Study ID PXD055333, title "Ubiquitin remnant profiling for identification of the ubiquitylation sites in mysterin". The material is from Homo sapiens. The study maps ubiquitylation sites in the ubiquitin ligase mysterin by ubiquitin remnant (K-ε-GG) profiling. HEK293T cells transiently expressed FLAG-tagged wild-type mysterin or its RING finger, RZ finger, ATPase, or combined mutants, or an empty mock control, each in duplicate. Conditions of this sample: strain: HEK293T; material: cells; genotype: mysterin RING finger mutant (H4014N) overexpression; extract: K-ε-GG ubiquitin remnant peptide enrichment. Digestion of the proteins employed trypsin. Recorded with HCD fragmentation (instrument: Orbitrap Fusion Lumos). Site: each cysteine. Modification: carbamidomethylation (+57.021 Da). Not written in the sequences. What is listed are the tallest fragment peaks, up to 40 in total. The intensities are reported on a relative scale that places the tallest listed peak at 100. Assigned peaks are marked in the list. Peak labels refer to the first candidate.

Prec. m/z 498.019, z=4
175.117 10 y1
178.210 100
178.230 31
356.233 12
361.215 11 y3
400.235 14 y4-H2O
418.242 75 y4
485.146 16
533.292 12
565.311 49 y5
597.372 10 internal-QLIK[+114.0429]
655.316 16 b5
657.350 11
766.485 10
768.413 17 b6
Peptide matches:
- FEHQLIK[+114.0429]LSDVFGSVR | very likely, 90%
Modifications: a diglycine remnant of ubiquitin on K7
Elemental formula: C90H141N25O26
Theoretical neutral mass: 1988.0480 Da
Explained intensity: 51%
Protein: General transcription factor 3C polypeptide 4 (GTF3C4, Q9UKN8)
Position in protein: 461-476
Neutral mass: 1988.047 Da
Residues whose order the peaks leave open: F1-L5, K7-V11, S14-V15